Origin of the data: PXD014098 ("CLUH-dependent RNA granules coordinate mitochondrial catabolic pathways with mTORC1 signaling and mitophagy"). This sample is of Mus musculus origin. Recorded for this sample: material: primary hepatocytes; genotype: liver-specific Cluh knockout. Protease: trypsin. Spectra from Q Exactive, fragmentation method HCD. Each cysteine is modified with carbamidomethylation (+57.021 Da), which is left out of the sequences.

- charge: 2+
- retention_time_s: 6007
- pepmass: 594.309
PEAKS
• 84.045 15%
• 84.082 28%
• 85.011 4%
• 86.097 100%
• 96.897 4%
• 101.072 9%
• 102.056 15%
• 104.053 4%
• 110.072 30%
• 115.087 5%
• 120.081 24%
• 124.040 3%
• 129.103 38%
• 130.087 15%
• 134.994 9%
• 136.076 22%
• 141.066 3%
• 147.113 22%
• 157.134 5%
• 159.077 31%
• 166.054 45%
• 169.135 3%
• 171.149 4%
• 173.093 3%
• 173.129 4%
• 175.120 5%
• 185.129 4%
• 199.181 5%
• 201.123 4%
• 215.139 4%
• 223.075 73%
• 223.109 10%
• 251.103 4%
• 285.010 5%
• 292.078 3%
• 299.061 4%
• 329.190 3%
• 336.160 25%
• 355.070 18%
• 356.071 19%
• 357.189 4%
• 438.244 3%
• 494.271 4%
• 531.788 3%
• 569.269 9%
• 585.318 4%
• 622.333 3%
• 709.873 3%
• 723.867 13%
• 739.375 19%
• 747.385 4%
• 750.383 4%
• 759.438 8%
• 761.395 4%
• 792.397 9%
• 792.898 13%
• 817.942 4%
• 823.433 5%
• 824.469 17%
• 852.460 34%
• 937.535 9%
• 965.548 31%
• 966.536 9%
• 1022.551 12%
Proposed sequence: AERPDGLILGM(ox)
Posterior probability: 0.99
PTMs: oxidation on M11; Formula: C50H86N14O17S; Monoisotopic mass: 1186.6016 Da; Matched intensity: 50%; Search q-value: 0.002; From protein: Carbamoyl-phosphate synthase [ammonia], mitochondrial (Cps1, Q8C196); Location: 498-508; Taxon: Mus musculus; Termini: one end was not made by the enzyme; Order taken from the database: A1-E2, P4-D5, G6-L7
Fragment matches: 166.05: y1 | 223.08: y2 | 336.16: y3 | 494.27: y9(2+) | 357.19: b3 | 569.27: b5 | 739.38: b7 | 852.46: b8 | 965.55: b9 | 159.08: y2-CH4SO | 173.09: a2 | 329.19: a3 | 824.47: a8 | 84.05: E-H2O immonium | 86.10: L/I immonium | 102.06: E immonium | 104.05: M immonium